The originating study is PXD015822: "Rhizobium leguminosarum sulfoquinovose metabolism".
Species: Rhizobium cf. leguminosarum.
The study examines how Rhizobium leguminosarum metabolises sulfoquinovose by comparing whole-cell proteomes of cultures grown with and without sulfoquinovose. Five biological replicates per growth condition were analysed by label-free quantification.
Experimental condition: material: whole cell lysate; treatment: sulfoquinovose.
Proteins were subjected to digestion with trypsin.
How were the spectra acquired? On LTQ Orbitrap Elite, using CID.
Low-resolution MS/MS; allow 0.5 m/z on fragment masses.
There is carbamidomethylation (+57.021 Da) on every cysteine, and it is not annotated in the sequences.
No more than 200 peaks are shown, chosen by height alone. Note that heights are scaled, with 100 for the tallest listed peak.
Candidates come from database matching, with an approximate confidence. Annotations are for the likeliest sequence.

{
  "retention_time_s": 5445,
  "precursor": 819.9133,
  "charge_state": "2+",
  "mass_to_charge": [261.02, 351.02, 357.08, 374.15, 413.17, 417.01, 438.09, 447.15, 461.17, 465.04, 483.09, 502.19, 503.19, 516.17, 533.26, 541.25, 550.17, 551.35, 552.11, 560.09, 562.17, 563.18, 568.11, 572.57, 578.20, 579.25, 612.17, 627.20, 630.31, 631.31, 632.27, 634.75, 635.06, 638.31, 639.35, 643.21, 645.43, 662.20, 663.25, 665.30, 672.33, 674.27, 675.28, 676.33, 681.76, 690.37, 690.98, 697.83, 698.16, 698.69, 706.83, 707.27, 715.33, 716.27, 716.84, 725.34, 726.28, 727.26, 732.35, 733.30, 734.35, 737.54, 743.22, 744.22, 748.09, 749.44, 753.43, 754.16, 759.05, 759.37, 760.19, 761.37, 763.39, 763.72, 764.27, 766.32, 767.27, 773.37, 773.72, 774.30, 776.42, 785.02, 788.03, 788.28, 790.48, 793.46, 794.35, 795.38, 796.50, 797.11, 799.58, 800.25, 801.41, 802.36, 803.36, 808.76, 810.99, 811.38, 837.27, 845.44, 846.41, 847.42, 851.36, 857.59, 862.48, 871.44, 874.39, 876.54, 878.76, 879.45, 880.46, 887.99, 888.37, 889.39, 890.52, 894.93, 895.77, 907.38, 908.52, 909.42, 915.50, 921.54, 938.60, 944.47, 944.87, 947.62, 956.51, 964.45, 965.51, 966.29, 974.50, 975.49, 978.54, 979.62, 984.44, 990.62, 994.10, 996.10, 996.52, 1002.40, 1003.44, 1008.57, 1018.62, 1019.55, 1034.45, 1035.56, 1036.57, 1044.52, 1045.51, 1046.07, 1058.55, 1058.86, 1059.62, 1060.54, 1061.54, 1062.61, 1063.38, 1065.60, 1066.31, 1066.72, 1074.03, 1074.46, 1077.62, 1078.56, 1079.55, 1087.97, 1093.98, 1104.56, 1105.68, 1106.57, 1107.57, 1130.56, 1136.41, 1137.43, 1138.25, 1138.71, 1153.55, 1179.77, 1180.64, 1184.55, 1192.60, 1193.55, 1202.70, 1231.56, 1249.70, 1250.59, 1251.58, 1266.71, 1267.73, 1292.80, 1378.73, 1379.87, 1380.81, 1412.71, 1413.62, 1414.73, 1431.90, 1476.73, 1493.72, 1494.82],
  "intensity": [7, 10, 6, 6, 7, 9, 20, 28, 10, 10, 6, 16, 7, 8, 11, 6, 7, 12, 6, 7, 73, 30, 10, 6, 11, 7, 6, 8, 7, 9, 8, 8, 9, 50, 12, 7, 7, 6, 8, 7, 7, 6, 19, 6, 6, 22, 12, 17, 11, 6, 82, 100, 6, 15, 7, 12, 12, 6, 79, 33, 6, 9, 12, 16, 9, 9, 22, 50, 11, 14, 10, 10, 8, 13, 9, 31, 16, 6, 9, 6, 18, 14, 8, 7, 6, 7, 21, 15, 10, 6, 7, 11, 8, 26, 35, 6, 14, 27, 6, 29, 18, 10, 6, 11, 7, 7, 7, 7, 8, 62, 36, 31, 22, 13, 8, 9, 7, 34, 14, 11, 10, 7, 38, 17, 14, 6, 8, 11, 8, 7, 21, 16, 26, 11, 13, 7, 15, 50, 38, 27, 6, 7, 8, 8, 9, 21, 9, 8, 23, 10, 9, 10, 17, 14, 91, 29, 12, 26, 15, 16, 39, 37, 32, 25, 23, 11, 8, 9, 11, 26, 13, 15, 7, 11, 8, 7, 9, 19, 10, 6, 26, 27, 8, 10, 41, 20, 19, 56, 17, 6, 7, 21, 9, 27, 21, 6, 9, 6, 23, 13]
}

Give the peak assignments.
y2+: 261.02
y4+: 562.17
y5+: 675.28
y6+: 732.35
y7+: 845.44
y8+: 974.50
y9+: 1061.54
y11+: 1249.70
y12+: 1412.71
y12++: 707.27
b5+: 578.20
b6+: 665.30
b7+: 794.35
b8+: 907.38
b9+: 964.45
b10+: 1077.62
b12+: 1378.73
y6-NH3+: 715.33
y8-H2O+: 956.51
b7-H2O+: 776.42
b10-H2O+: 1059.62
y3+ or b4+: 447.15
y10+ or b11+: 1192.60
parent-H2O++: 810.99
y4+ isotope: 563.18
y5+ isotope: 676.33
y6+ isotope: 733.30
y7+ isotope: 846.41
b8+ isotope: 908.52
b9+ isotope: 965.51
y8+ isotope: 975.49
b10-H2O+ isotope: 1060.54
y9+ isotope: 1062.61
b10+ isotope: 1078.56
y11+ isotope: 1250.59
y12+ isotope: 1413.62

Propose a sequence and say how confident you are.
ILYGMSELGIDWNK (99%)

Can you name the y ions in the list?
y2, y4, y5, y6, y7, y8, y9, y11 and y12.

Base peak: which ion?
m/z 707.27 = y12++; the last 12 residues (YGMSELGIDWNK), charge 2+.

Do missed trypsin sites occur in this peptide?
No.